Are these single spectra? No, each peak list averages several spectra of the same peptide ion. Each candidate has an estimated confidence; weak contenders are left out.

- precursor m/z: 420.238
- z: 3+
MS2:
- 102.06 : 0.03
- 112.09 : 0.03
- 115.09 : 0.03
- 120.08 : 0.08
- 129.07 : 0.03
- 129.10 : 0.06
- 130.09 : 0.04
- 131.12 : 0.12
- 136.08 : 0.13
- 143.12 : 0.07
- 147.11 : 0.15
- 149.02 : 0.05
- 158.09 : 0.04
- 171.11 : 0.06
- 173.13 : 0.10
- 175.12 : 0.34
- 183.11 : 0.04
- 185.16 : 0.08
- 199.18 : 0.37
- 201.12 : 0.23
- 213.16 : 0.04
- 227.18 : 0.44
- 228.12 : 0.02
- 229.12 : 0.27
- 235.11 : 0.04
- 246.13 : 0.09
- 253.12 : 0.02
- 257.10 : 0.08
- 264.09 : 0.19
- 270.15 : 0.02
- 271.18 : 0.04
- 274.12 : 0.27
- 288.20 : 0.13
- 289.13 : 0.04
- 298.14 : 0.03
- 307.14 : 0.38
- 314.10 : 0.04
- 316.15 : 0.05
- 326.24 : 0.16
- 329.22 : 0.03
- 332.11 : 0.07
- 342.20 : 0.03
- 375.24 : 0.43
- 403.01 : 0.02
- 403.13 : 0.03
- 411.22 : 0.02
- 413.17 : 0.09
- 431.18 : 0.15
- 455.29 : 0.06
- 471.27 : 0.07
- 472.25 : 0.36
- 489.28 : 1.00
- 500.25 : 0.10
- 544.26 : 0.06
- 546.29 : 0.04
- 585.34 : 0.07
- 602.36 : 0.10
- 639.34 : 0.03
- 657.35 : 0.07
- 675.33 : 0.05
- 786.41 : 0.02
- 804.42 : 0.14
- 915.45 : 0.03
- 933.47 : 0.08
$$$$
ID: LLVESDINSIR
Certainty: very strong
Modified residues: none
Elemental formula: C54H95N15O19
Bond coverage: 8 of 10
Species: Homo sapiens
Residues the ladder does not order: S5-D6
Peak annotations: 102.06 -> immonium E, 112.09 -> immonium R-NH3, 158.09 -> y1-NH3, 173.13 -> int SI-CO, 175.12 -> y1, 183.11 -> int SI-H2O, 185.16 -> int LV-CO, 199.18 -> a2, 201.12 -> int SI, 213.16 -> int LV, 227.18 -> b2, 229.12 -> int VE, 271.18 -> y2-NH3, 288.20 -> y2, 298.14 -> int VES-H2O, 314.10 -> int ESD-H2O, 316.15 -> int VES, 326.24 -> b3, 332.11 -> int ESD, 342.20 -> int LVE, 375.24 -> y3, 431.18 -> int VESD, 455.29 -> b4, 471.27 -> y4-H2O, 472.25 -> y4-NH3, 489.28 -> y4, 585.34 -> y5-NH3, 602.36 -> y5, 639.34 -> b6-H2O, 657.35 -> b6, 786.41 -> y7-H2O, 804.42 -> y7, 915.45 -> y8-H2O, 933.47 -> y8

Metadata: The sample was sourced from Homo sapiens. The peptide ions were fragmented by HCD.